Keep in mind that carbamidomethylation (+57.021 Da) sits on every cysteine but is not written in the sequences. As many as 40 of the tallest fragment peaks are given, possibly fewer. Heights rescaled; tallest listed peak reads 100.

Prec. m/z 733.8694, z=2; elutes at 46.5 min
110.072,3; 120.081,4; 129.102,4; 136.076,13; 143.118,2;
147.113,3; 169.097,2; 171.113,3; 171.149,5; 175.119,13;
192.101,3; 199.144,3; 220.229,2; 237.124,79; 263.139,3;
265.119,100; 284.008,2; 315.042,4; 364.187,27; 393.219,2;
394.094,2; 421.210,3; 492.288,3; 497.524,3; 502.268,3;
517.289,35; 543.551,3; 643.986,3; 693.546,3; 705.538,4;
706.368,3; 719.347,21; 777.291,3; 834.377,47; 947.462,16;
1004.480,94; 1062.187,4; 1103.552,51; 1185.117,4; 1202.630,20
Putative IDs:
- TYVVGIDSDGWVR, probability 99%
Modified residues: none | Calculated monoisotopic mass: 1465.7201 Da | Error: +2.8 ppm | Matched intensity: 89% | Cleavages seen: 8 of 12 | Order taken from the database: T1-Y2, S8-D9, G10-V12
Assigned peaks:
110.072,3 = ?; 120.081,4 = ?; 129.102,4 = ?; 136.076,13 = imm. Y; 143.118,2 = int. GI-CO;
147.113,3 = ?; 169.097,2 = ?; 171.113,3 = int. GI; 171.149,5 = int. VV-CO; 175.119,13 = y1;
192.101,3 = ?; 199.144,3 = int. VV; 220.229,2 = ?; 237.124,79 = a2; 263.139,3 = int. YV;
265.119,100 = b2; 284.008,2 = ?; 315.042,4 = ?; 364.187,27 = b3; 393.219,2 = ?;
394.094,2 = ?; 421.210,3 = ?; 492.288,3 = ?; 497.524,3 = ?; 502.268,3 = b5-H2O;
517.289,35 = y4; 543.551,3 = ?; 643.986,3 = ?; 693.546,3 = ?; 705.538,4 = ?;
706.368,3 = ?; 719.347,21 = y6; 777.291,3 = ?; 834.377,47 = y7; 947.462,16 = y8;
1004.480,94 = y9; 1062.187,4 = ?; 1103.552,51 = y10; 1185.117,4 = ?; 1202.630,20 = y11

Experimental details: Sample: Homo sapiens. Peptides were fragmented with HCD.